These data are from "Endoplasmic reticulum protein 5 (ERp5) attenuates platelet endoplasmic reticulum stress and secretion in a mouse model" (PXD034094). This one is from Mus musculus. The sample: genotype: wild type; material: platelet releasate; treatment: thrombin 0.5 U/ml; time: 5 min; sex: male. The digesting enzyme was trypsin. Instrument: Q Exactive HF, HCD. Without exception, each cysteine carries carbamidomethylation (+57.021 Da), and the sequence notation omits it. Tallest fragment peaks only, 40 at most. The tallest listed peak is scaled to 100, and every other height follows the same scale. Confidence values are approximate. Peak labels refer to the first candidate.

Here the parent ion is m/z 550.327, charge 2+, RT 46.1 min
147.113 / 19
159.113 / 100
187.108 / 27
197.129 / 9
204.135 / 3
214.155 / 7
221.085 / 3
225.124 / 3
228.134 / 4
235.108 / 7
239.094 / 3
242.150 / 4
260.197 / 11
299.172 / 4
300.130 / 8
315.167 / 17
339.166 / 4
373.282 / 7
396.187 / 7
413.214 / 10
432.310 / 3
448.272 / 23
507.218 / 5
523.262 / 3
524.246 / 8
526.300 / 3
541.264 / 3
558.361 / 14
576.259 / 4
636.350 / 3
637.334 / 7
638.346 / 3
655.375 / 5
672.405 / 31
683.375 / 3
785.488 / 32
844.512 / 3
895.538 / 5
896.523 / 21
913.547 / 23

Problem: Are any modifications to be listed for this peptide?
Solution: No modifications to list.

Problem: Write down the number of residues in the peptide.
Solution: The peptide is 10 residues long.

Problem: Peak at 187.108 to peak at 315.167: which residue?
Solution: Subtraction gives 128.059, which matches the residue mass of glutamine (Q) (128.059).

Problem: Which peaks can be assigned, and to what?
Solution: y1 +K = 147.11; y2 +L = 260.20; y3 +I = 373.28; y5 +GQ = 558.36; y6 +N = 672.41; y7 +L = 785.49; y8 +Q = 913.55; b2 +SV = 187.11; b3 +Q = 315.17; y6-NH3 = 655.38; y8-NH3 = 896.52; a2 = 159.11; internal QL-CO = 214.16; internal VQ = 228.13; internal QL = 242.15; internal GQI = 299.17; internal NGQ = 300.13; internal QLNG = 413.21

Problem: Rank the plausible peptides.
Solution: SVQLNGQILK (confidence 99%)

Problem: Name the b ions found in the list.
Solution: b2 and b3.